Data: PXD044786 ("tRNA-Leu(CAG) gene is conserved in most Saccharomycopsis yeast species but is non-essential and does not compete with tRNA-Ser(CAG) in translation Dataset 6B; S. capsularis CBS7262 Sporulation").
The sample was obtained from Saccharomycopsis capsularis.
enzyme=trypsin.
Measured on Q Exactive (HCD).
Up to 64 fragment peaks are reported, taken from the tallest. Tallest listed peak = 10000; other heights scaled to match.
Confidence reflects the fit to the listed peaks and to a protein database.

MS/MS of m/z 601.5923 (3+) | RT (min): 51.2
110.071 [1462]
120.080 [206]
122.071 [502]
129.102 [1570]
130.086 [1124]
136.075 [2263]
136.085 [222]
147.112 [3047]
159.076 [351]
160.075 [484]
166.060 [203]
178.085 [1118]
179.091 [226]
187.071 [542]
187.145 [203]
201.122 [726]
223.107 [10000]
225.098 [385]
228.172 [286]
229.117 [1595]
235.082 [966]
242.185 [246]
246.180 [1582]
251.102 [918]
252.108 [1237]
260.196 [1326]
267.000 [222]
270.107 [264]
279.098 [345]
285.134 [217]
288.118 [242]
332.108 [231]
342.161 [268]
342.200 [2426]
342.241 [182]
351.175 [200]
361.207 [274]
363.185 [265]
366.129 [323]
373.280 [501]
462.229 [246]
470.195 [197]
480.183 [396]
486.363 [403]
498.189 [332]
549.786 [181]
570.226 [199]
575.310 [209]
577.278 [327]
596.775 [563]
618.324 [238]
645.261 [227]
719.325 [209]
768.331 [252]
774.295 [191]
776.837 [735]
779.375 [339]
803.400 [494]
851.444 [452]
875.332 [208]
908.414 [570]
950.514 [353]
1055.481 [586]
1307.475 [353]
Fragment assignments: 147.11: y1, 246.18: y2, 361.21: y3, 577.28: y5, 779.38: y7, 908.41: y8, 1055.48: y9, 596.78: y10^2+, 719.33: y13^2+, 776.84: y14^2+, 251.10: b2, 366.13: b3, 129.10: y1-18, 130.09: y1-17, 228.17: y2-18, 768.33: y14-17^2+, 223.11: a2, 159.08: internal AS, 187.07: internal DA, 225.10: internal SH, 279.10: internal YD, 285.13: internal HF, 332.11: internal TDD, 110.07: immonium H, 120.08: immonium F, 136.08: immonium Y
Leading candidate: SYDASSHFETTTDDVK (0.99)
Molecular formula: C76H111N19O32
Theoretical neutral mass: 1801.7643 Da
Share of listed intensity explained: 61%
Backbone bonds with an ion: 10 of 15
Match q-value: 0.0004
Precursor neutral mass: 1801.755 Da
Probable co-eluting peptide: NHVFLVETDK (2+, m/z 601.31): 252.11: b2, 351.18: b3, 363.19: y3, 851.44: y7, 950.51: y8